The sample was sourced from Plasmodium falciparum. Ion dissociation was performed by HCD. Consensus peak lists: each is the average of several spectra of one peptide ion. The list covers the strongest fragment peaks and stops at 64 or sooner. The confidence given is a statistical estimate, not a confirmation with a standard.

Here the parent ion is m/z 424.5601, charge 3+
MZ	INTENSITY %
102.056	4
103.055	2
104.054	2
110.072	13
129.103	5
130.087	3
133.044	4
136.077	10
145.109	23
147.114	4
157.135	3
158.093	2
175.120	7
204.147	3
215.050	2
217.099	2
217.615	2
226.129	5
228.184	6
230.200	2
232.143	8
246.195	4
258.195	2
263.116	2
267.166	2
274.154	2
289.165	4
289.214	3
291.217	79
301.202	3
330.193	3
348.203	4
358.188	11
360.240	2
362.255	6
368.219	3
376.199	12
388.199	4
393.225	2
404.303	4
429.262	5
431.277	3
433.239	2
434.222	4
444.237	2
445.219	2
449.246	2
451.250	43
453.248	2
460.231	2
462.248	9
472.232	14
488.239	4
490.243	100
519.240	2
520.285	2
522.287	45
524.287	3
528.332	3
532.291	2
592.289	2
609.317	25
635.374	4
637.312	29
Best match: (itraq4)-SGSNFLAC(cam)K(itraq4), probability 99%
PTMs: an iTRAQ 4-plex tag on the N-terminus, carbamidomethylation on C8 and an iTRAQ 4-plex tag on K9; Molecular formula: C49[13C]6H90N14[15N]2O16S; Explained intensity: 75%; Species: Plasmodium falciparum
Marked peaks: immonium C(cam) at 133.044; whole tag at 145.109; a1 at 204.147; y2-NH3^2 at 217.615; y2^2 at 226.129; b1 at 232.143; b2 at 289.165; y1 at 291.217; a3 at 348.203; b3-H2O at 358.188; b3 at 376.199; y2-H2O at 433.239; y2-NH3 at 434.222; y2 at 451.250; a4 at 462.248; b4-H2O at 472.232; b4 at 490.243; y3 at 522.287; a5 at 609.317; y4 at 635.374; b5 at 637.312